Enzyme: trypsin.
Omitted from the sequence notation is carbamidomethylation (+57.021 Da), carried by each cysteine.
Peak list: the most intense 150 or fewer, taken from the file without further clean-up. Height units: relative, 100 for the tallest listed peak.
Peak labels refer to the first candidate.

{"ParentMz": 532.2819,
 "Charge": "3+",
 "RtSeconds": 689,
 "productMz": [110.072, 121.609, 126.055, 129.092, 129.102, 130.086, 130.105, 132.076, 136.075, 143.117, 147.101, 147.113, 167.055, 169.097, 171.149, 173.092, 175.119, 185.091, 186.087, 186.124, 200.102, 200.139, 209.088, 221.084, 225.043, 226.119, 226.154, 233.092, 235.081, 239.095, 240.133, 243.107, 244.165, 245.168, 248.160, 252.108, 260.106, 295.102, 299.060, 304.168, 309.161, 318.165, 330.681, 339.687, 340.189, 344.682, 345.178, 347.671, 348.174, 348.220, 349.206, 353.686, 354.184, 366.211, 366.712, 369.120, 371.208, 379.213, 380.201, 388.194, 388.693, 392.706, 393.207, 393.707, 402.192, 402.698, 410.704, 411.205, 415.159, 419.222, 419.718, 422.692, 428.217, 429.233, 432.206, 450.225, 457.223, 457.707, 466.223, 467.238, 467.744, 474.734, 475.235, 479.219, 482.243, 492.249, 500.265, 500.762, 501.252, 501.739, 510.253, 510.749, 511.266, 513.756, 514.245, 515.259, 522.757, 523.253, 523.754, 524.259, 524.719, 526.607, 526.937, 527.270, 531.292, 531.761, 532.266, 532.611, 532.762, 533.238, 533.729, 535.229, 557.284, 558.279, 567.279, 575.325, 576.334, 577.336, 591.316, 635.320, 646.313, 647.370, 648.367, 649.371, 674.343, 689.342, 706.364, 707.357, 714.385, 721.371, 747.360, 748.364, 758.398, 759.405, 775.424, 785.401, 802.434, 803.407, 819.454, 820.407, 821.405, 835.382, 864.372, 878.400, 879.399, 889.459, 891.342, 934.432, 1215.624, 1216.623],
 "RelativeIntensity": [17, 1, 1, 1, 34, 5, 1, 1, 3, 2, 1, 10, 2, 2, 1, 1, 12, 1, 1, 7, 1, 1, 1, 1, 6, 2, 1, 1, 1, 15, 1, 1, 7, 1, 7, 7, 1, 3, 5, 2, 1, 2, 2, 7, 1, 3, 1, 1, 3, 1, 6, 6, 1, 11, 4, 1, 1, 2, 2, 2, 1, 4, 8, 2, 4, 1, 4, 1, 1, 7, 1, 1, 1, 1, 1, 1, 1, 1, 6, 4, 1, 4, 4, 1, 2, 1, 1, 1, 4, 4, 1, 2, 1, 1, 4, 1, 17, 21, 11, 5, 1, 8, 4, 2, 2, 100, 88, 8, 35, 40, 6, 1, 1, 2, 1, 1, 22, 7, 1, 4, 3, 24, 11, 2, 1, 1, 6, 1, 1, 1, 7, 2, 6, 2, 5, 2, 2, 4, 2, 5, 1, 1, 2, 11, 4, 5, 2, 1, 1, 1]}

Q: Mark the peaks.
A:
y1	147.113
y2	248.160
y3	349.206
y6	576.334
y7	647.370
y8	775.424
y9	889.459
y13	1215.624
b2	252.108
b3	380.201
b6	635.320
b6++	318.165
b7	706.364
b7++	353.686
b8	820.407
b8++	410.704
b9++	474.734
b10++	510.253
b12++	567.279
b14++	674.343
y1-H2O	129.102
y1-NH3	130.086
y8-NH3	758.398
y8-H2O++	379.213
b2-NH3	235.081
b6-H2O++	309.161
b7-NH3	689.342
b7-H2O++	344.682
b7-NH3++	345.178
b8-NH3++	402.192
b9-NH3++	466.223
b10-H2O++	501.252
b10-NH3++	501.739
b12-H2O++	558.279
precursor-NH3+++	526.607
PS internal	185.091
AN internal	186.087
QA internal	200.102
KP internal	226.154
NQ internal	243.107
immonium H	110.072
y1-H2O isotope	130.105
b7++ isotope	354.184
b8-NH3++ isotope	402.698
b8++ isotope	411.205
b9++ isotope	475.235
precursor-NH3+++ isotope	526.937
precursor-NH3+++ 2nd isotope	527.270
y6 isotope	577.336
y8-NH3 isotope	759.405
b8 isotope	821.405
y13 isotope	1216.623

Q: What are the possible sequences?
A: HNKPSAANQAGGITTK
Estimated confidence: 0.99
Competing matches: nothing close

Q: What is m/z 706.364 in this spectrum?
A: Identity of m/z 706.364: b7 - the first 7 residues (HNKPSAA), charge 1+.

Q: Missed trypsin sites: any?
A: Zero.